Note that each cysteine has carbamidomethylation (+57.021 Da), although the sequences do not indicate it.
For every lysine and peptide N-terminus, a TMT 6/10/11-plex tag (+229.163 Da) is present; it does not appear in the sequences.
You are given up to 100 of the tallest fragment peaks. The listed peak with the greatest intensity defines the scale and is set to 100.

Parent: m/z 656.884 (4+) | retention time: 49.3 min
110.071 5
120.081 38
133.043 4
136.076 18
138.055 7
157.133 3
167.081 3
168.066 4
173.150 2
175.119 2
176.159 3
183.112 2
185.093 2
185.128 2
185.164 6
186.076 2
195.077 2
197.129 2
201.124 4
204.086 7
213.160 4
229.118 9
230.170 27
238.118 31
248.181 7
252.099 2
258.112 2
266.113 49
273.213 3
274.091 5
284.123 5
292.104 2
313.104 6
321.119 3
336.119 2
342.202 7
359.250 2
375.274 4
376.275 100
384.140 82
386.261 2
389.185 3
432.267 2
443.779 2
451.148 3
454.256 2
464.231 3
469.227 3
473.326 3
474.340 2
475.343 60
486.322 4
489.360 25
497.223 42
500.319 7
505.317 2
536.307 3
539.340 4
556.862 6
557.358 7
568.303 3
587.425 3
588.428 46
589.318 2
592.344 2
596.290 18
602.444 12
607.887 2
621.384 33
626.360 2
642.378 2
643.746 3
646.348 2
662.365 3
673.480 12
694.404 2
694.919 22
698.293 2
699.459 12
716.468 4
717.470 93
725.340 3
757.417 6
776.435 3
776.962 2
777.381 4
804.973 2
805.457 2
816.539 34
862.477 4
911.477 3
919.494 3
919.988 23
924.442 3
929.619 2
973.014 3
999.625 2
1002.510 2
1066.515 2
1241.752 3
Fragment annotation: {"Imm-F": 120.081, "Imm-Y": 136.076, "intact tag": 230.170, "int. YGD": 336.119, "y1-17": 359.250, "y1": 376.275, "b4^2": 443.779, "int. YGDD": 451.148, "y2": 489.360, "b5^2": 500.319, "b6^2": 556.862, "b6^2 M+1": 557.358, "b1": 587.425, "y3": 602.444, "b7^2": 621.384, "y4": 673.480, "b8^2": 694.919, "b11^2": 862.477, "b12-17^2": 911.477, "b12^2": 919.988, "b5": 999.625, "b7": 1241.752}
Peptide candidates:
1. KNQGILEFYGDDIALLK [very high]
PTMs: only the fixed ones
Chemical formula: C113[13C]12H201N24[15N]3O33
Share of listed intensity explained: 34%
Bond coverage: 12 of 16
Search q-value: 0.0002
Source protein: Complement C2 (C2, P06681)
Taxon: Homo sapiens
Measured neutral mass: 2623.507 Da
Stretches of unproven order: N2-G4, Y9-D11

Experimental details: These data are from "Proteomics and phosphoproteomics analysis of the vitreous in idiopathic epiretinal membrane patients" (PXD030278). Material from Homo sapiens was analysed. Experimental condition: material: vitreous humor. The protease here was trypsin. Precursors were fragmented using HCD; instrument: Orbitrap Exploris 480.